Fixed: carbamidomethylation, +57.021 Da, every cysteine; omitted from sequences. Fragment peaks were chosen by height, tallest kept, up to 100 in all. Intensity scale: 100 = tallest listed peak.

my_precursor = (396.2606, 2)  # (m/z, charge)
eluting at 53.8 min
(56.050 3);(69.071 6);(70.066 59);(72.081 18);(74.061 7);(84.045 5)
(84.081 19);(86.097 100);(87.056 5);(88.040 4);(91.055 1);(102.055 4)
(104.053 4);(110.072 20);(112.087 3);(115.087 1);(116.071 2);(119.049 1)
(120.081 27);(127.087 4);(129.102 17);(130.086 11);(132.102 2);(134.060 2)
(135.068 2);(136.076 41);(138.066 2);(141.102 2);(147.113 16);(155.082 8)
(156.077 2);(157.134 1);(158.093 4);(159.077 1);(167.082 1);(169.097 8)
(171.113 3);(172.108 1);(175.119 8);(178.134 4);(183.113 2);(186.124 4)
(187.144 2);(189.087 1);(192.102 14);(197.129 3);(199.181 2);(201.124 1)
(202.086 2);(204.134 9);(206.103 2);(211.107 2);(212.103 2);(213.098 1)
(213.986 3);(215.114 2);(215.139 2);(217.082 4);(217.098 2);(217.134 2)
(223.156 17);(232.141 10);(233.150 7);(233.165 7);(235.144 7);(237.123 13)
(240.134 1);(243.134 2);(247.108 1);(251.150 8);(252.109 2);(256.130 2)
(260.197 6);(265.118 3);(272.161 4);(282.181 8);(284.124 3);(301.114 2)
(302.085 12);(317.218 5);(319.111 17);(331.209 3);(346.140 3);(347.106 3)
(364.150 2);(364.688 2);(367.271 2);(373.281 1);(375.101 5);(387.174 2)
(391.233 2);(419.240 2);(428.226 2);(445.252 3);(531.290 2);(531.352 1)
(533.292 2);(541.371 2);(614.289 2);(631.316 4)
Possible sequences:
1) HIPALLK, 0.85
Chemical formula: C38H66N10O8
Mass error: +0.2 ppm
Intensity explained: 42%
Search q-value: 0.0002
Neutral mass: 790.507 Da
Identified fragments: immonium L/I 86.097 | immonium P 70.066 | immonium H 110.072 | immonium K-NH3 84.081 | y1-H2O 129.102 | a2 223.156 | y1 147.113 | y1-NH3 130.086 | b2 251.150 | internal-IPA 282.181 | y2 260.197 | b4 419.240 | y5 541.371 | y3 373.281

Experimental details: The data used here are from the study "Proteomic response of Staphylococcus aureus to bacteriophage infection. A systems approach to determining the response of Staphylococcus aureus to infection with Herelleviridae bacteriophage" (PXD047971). The sample was obtained from Staphylococcus aureus. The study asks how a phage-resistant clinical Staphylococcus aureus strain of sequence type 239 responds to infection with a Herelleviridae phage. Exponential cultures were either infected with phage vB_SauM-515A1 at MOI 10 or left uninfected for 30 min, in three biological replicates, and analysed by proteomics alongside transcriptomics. Sample conditions: strain: SA191REV (sequence type 239); material: cells; medium: LB. Proteins were digested with trypsin. The mass spectrometer used for acquisition was Q Exactive HF.